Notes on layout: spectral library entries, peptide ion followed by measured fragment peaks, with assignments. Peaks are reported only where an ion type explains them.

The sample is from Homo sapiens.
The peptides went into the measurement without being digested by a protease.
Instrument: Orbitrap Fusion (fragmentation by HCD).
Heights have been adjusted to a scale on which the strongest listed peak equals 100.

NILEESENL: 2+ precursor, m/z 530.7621
[
929.420(14) [b8]
833.388(14) [y7]
815.379(8) [b7]
797.371(7) [b7-H2O]
686.336(5) [b6]
599.303(10) [b5]
522.249(12) [prec-NH3 2+]
470.261(10) [b4]
341.218(9) [b3]
246.145(12) [y2]
229.118(9) [y2-NH3]
228.134(31) [b2]
200.139(49) [a2]
132.102(32) [y1]
102.055(16) [immonium E]
87.055(10) [a1]
86.096(100) [immonium L/I]
84.044(18) [immonium E-H2O]
]
Match probability: 0.99

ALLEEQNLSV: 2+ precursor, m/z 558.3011
[
998.510(16) [b9]
981.492(7) [b9-NH3]
980.502(7) [b9-H2O]
911.480(39) [b8]
894.454(11) [b8-NH3]
798.396(21) [b7]
781.370(5) [b7-NH3]
689.345(5) [y6]
684.355(9) [b6]
556.298(6) [b5]
549.791(7) [prec-NH3 2+]
549.296(8) [prec-H2O 2+]
432.246(5) [y4]
427.255(7) [b4]
298.213(9) [b3]
243.134(11) [internal LE]
228.134(8) [internal NL]
227.176(7) [internal LL]
215.139(4) [internal LE-CO]
205.118(58) [y2]
200.139(5) [internal NL-CO]
199.181(7) [internal LL-CO]
187.108(7) [y2-H2O]
185.129(24) [b2]
157.134(26) [a2]
118.086(33) [y1]
102.055(5) [immonium E]
101.071(6) [immonium Q]
87.055(8) [immonium N]
86.096(100) [immonium L/I]
84.044(11) [immonium E-H2O]
]
Match probability: 0.99